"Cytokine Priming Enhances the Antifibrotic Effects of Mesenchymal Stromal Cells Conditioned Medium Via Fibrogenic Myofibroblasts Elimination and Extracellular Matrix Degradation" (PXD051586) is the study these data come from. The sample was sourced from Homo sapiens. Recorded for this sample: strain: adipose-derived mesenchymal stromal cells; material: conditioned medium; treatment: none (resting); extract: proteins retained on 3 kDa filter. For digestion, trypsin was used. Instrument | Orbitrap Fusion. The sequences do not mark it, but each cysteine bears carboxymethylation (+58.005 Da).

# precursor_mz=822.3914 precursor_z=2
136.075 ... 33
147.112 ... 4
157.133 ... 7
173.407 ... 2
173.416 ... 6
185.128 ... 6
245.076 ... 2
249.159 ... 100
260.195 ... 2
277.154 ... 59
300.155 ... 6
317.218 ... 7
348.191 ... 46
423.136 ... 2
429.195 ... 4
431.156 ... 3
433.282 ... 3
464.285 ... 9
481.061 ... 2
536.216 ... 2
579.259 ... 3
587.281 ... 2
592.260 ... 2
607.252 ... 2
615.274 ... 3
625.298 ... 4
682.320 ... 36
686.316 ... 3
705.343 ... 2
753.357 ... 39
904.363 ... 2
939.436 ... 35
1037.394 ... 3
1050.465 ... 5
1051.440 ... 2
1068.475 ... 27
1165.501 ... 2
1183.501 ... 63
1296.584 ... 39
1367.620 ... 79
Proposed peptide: YIALDEWAGCFGIK
Match confidence: 99%
Modifications: only the fixed ones; Formula: C77H110N16O22S; Precursor error: -1.1 ppm; Backbone bonds with an ion: 12 of 13; Species: Homo sapiens; Residues whose order the peaks leave open: Y1-I2
Peak annotations:
147.112  y1
260.195  y2
317.218  y3
464.285  y4
625.298  y5
682.320  y6
753.357  y7
939.436  y8
1068.475  y9
1183.501  y10
592.260  y10^2+
1296.584  y11
1367.620  y12
277.154  b2
348.191  b3
705.343  b6
1050.465  y9-H2O
1051.440  y9-NH3
1165.501  y10-H2O
249.159  a2
157.133  internal IA-CO
185.128  internal IA
245.076  internal DE
300.155  internal ALD
429.195  internal ALDE
431.156  internal DEW
136.075  immonium Y